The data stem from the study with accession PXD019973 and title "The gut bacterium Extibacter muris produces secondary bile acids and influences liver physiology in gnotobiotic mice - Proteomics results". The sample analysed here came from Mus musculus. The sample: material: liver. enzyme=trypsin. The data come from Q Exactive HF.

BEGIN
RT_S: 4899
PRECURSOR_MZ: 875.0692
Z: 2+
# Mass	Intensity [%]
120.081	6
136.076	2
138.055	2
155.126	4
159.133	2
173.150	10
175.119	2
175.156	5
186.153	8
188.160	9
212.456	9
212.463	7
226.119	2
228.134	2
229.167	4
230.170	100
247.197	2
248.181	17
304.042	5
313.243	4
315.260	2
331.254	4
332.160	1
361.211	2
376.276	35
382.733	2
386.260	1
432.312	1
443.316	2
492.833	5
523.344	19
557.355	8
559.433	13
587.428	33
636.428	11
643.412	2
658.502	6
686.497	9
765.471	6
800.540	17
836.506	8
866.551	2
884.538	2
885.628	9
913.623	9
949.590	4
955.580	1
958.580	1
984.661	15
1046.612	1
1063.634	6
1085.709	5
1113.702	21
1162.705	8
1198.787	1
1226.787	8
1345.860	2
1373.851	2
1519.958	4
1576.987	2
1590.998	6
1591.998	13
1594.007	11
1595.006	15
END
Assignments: 120.081 -> Imm-F | 228.134 -> internal NL | 230.170 -> intact tag | 376.276 -> y1 | 492.833 -> b5^2+ | 523.344 -> y2 | 557.355 -> b6^2+ | 559.433 -> a1 | 587.428 -> b1 | 636.428 -> y3 | 658.502 -> a2 | 686.497 -> b2 | 765.471 -> y4 | 800.540 -> b3 | 836.506 -> y5 | 866.551 -> p-NH3^2+ | 885.628 -> a4 | 913.623 -> b4 | 949.590 -> y6 | 984.661 -> b5 | 1046.612 -> y7-NH3 | 1063.634 -> y7 | 1085.709 -> a6 | 1113.702 -> b6 | 1162.705 -> y8 | 1198.787 -> a7 | 1226.787 -> b7 | 1345.860 -> a8 | 1373.851 -> b8
Suggested sequence: (tmt)-K(tmt)VNLAELFK(tmt)
Match confidence: almost certain
Other candidates: none close
Modified residues: a TMT 6/10/11-plex tag on the N-terminus, a TMT 6/10/11-plex tag on K1 and a TMT 6/10/11-plex tag on K9
Molecular formula: C74[13C]12H144N15[15N]3O19
Mass error: +4.0 ppm
Share of listed intensity explained: 69%
Bonds covered: 8 of 8
From protein: Peroxiredoxin-5, mitochondrial (Prdx5, P99029)
Species: Mus musculus
Order taken from the database: none